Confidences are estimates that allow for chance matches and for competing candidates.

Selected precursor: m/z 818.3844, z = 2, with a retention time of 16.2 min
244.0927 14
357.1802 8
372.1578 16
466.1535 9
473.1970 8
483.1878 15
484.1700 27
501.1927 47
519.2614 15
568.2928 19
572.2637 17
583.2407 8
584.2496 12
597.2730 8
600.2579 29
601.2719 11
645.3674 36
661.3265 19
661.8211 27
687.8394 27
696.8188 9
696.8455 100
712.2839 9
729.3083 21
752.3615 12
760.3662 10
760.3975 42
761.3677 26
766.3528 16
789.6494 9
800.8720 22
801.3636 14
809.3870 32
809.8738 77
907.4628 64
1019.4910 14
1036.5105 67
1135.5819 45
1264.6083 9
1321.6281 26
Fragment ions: 645.3674 = y6 | 760.3975 = y7 +D | 907.4628 = y8 +F | 1036.5105 = y9 +E | 1135.5819 = y10 +V | 568.2928 = y10(2+) | 1264.6083 = y11 +E | 1321.6281 = y12 +G | 661.3265 = y12(2+) | 696.8455 = y13(2+) +A | 761.3677 = y14(2+) +E | 244.0927 = b2 +NE | 372.1578 = b4 +AG | 501.1927 = b5 +E | 600.2579 = b6 +V | 729.3083 = b7 +E | 1019.4910 = y9-NH3 | 687.8394 = y13-H2O(2+) | 752.3615 = y14-H2O(2+) | 483.1878 = b5-H2O | 484.1700 = b5-NH3 | 583.2407 = b6-NH3 | 712.2839 = b7-NH3 | 473.1970 = a5 | 809.3870 = prec-H2O(2+) | 809.8738 = prec-NH3(2+) | 357.1802 = AGEV internal
Peptide call: NEAGEVEFDKNGQAK
ID confidence: 0.99
Chemical formula: C68H106N20O27
Precursor error: +0.4 ppm
Cleavages seen: 9 of 14
Observed mass: 1634.754 Da
Order not fixed by the main ion series: K10-K15

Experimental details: Species of origin: Adineta vaga. The sample: material: whole animal soluble protein extract. Digested with trypsin. Data acquired on timsTOF Pro.